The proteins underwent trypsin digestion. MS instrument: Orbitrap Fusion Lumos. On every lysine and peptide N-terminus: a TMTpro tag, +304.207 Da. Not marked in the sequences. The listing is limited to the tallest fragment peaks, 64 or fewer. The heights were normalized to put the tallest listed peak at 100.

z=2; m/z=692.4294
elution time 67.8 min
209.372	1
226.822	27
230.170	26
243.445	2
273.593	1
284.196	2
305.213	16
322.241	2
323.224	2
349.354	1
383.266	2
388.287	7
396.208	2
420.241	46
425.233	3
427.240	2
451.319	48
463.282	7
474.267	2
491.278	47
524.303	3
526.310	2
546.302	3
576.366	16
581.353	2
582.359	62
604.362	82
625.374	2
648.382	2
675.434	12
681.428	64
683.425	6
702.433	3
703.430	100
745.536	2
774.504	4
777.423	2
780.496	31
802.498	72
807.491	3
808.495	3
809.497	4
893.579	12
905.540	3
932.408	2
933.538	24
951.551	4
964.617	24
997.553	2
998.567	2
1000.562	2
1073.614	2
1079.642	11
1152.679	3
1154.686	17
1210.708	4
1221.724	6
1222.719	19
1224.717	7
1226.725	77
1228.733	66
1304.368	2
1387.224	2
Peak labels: y1 451.319, y2 582.359, y3 681.428, y4 780.496, y5 893.579, y6 964.617, b1 420.241, b2 491.278, b3 604.362, b4 703.430, b5 802.498, b6 933.538, a2 463.282, a3 576.366, a4 675.434, a5 774.504, a6 905.540, parent-H2O++ 683.425, int(ALV) 284.196, int(ALVV) 383.266, whole tag 305.213
Best candidate: DALVVMK
Conf.: 99%
Also possible: n/a
Mods: only the fixed ones
Elemental formula: C50[13C]14H112N10[15N]4O16S
Theoretical neutral mass: 1382.8453 Da
Mass error: -0.7 ppm
Share of listed intensity explained: 67%
Backbone bonds with an ion: 6 of 6
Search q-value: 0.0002
Observed mass: 1382.844 Da